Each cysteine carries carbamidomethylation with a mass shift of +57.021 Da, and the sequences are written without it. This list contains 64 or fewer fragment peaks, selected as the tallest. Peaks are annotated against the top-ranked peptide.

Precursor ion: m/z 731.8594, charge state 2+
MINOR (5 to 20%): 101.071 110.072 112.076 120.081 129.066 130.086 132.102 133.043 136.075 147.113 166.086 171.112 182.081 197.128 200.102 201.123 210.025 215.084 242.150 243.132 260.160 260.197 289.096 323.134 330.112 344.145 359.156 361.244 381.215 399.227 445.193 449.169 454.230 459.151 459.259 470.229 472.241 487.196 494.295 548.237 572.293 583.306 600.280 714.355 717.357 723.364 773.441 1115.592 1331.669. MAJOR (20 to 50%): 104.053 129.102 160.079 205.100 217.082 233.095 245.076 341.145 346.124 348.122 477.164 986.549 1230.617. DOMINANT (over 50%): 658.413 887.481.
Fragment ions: 147.11: y1 +K, 260.20: y2 +I, 361.24: y3 +T, 658.41: y6 +PSL, 773.44: y7 +D, 887.48: y8 +N, 986.55: y9 +V, 1115.59: y10 +E, 1230.62: y11 +D, 1331.67: y12 +T, 233.10: b2 +MT, 348.12: b3 +D, 477.16: b4 +E, 129.10: y1-18, 130.09: y1-17, 215.08: b2-18, 330.11: b3-18, 459.15: b4-18, 205.10: a2, 449.17: a4, 201.12: internal-SL, 217.08: internal-TD, 245.08: internal-DE, 344.15: internal-DEV, 346.12: internal-TDE, 445.19: internal-TDEV, 104.05: immonium M
Candidate sequences:
  MTDEVNDPSLTIK | 0.99
Elemental formula: C61H103N15O24S
Calculated monoisotopic mass: 1461.7021 Da
Taxon: Homo sapiens
Measured neutral mass: 1461.704 Da
Order taken from the database: P8-L10

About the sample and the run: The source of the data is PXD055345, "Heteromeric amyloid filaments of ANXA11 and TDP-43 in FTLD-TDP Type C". Organism of origin: Homo sapiens. The sample: material: prefrontal cortex, sarkosyl-insoluble filament extract; clinical group: FTLD-TDP type C; extract: sarkosyl-insoluble, chymotrypsin digest; fraction: 1. Peptides were generated by digestion with chymotrypsin. MS2 spectra: HCD, acquired on Q Exactive Plus.